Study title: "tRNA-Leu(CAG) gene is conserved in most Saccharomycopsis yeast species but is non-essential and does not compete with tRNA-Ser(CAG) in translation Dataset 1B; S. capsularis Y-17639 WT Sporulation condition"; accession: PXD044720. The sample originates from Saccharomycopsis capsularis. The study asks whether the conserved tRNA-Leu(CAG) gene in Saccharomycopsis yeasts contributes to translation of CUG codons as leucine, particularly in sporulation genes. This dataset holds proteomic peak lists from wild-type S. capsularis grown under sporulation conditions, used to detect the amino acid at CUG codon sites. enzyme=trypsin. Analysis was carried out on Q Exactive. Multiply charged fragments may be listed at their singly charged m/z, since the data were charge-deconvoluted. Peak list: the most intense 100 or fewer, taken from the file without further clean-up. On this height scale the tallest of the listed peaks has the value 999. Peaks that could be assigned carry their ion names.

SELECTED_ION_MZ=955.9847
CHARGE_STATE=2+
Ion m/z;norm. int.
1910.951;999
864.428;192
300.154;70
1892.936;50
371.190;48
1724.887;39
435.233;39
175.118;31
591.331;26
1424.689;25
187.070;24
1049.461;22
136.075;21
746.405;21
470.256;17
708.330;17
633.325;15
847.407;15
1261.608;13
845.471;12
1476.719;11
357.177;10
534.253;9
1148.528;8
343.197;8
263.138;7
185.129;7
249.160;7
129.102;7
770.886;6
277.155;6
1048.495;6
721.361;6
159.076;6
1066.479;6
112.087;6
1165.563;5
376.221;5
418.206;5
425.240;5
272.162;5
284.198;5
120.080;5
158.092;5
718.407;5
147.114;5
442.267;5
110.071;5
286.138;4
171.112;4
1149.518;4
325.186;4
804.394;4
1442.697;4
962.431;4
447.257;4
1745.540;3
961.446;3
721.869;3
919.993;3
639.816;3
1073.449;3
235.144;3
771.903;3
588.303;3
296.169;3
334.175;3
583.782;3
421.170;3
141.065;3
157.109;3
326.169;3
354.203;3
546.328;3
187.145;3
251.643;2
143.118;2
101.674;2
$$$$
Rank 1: no peptide assigned
Precursor neutral mass: 1909.955 Da